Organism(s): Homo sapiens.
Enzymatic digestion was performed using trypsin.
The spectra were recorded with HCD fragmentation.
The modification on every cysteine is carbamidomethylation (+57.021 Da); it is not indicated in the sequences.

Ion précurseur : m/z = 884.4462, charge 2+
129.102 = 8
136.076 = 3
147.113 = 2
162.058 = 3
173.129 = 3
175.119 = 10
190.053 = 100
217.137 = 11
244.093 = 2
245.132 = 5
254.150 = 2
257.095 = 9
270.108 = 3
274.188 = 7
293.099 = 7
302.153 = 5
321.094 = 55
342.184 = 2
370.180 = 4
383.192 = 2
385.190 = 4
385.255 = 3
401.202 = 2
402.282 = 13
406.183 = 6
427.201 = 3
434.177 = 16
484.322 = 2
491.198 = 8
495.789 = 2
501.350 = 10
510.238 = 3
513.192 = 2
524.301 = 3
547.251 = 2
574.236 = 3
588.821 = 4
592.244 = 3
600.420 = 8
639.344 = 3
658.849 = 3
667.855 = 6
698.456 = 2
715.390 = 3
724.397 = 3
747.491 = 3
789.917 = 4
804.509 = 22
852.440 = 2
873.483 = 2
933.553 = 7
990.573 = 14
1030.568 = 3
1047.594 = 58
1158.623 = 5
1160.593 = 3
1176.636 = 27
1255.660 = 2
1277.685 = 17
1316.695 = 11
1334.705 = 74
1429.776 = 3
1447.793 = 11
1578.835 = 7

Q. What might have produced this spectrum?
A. [Acetyl]-M[Oxidation]MLGTEGGEGFVVKVR, 99%

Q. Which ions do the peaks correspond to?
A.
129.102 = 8 [unknown]
136.076 = 3 [unknown]
147.113 = 2 [unknown]
162.058 = 3 [a1]
173.129 = 3 [unknown]
175.119 = 10 [y1]
190.053 = 100 [b1]
217.137 = 11 [internal-ML-CO]
244.093 = 2 [internal-EGG]
245.132 = 5 [internal-ML]
254.150 = 2 [unknown]
257.095 = 9 [b2-CH4SO]
270.108 = 3 [unknown]
274.188 = 7 [y2]
293.099 = 7 [a2]
302.153 = 5 [internal-MLG]
321.094 = 55 [b2]
342.184 = 2 [unknown]
370.180 = 4 [b3-CH4SO]
383.192 = 2 [unknown]
385.190 = 4 [unknown]
385.255 = 3 [y3-NH3]
401.202 = 2 [internal-LGTE]
402.282 = 13 [y3]
406.183 = 6 [a3]
427.201 = 3 [b4-CH4SO]
434.177 = 16 [b3]
484.322 = 2 [y4-NH3]
491.198 = 8 [b4]
495.789 = 2 [y9^2]
501.350 = 10 [y4]
510.238 = 3 [unknown]
513.192 = 2 [unknown]
524.301 = 3 [y10^2]
547.251 = 2 [unknown]
574.236 = 3 [b5-H2O]
588.821 = 4 [y11^2]
592.244 = 3 [b5]
600.420 = 8 [y5]
639.344 = 3 [y12^2]
658.849 = 3 [y13-H2O^2]
667.855 = 6 [y13^2]
698.456 = 2 [unknown]
715.390 = 3 [y14-H2O^2]
724.397 = 3 [y14^2]
747.491 = 3 [y6]
789.917 = 4 [y15^2]
804.509 = 22 [y7]
852.440 = 2 [prec-CH4SO^2]
873.483 = 2 [unknown]
933.553 = 7 [y8]
990.573 = 14 [y9]
1030.568 = 3 [y10-NH3]
1047.594 = 58 [y10]
1158.623 = 5 [y11-H2O]
1160.593 = 3 [unknown]
1176.636 = 27 [y11]
1255.660 = 2 [unknown]
1277.685 = 17 [y12]
1316.695 = 11 [y13-H2O]
1334.705 = 74 [y13]
1429.776 = 3 [y14-H2O]
1447.793 = 11 [y14]
1578.835 = 7 [y15]

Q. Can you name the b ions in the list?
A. b1, b2, b3, b4 and b5.

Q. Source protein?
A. Heterogeneous nuclear ribonucleoprotein H (HNRNPH1, P31943), residues 1 to 16.

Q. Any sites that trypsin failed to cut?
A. Yes, 1: after K14.

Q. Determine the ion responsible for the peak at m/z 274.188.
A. At m/z 274.188: y2, corresponding to the last 2 residues (VR), charge 1+.